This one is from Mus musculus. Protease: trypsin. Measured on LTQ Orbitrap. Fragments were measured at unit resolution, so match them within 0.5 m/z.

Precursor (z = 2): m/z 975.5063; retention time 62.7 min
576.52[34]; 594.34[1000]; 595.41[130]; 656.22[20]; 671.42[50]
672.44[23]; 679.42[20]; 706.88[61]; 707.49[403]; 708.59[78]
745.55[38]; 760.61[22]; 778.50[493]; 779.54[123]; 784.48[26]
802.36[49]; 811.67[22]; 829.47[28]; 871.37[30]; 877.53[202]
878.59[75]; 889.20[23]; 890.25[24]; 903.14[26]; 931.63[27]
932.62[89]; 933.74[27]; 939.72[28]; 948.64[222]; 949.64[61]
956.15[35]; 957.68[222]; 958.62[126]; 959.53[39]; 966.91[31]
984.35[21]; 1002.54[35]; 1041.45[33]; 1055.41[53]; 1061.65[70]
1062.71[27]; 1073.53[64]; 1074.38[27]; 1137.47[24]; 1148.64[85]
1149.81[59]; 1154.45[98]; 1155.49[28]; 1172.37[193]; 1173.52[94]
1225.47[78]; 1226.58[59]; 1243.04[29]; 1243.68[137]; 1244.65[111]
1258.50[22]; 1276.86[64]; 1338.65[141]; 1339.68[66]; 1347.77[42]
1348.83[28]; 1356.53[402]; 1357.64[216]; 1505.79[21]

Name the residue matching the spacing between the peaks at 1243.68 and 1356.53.
The gap comes to 112.85. The residue that fits is leucine or isoleucine (L/I), residue mass 113.08.

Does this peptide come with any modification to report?
Yes, modified as follows: a heavy SILAC label on R19.

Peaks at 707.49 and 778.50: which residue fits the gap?
A residue mass of 71.04, that of alanine (A), matches the observed gap of 71.01.

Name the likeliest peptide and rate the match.
  MPSESAAQSLAVALPSQTR[Label:13C(6)] | confident

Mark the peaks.
594.34 (y5); 707.49 (y6); 778.50 (y7); 877.53 (y8); 948.64 (y9); 1061.65 (y10); 1148.64 (y11); 1276.86 (y12); 1347.77 (y13); 1505.79 (y15); 802.36 (b8); 1002.54 (b10); 1073.53 (b11); 1172.37 (b12); 1243.68 (b13); 1356.53 (b14); 931.63 (y9-NH3); 656.22 (b7-H2O); 784.48 (b8-H2O); 871.37 (b9-H2O); 984.35 (b10-H2O); 1055.41 (b11-H2O); 1154.45 (b12-H2O); 1225.47 (b13-H2O); 1338.65 (b14-H2O); 595.41 (y5 M+1); 708.59 (y6 M+1); 779.54 (y7 M+1); 878.59 (y8 M+1); 949.64 (y9 M+1); 1062.71 (y10 M+1); 1074.38 (b11 M+1); 1149.81 (y11 M+1); 1173.52 (b12 M+1); 1244.65 (b13 M+1); 1348.83 (y13 M+1); 1357.64 (b14 M+1)

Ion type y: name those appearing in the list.
y5, y6, y7, y8, y9, y10, y11, y12, y13 and y15.

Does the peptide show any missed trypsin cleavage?
Zero missed sites.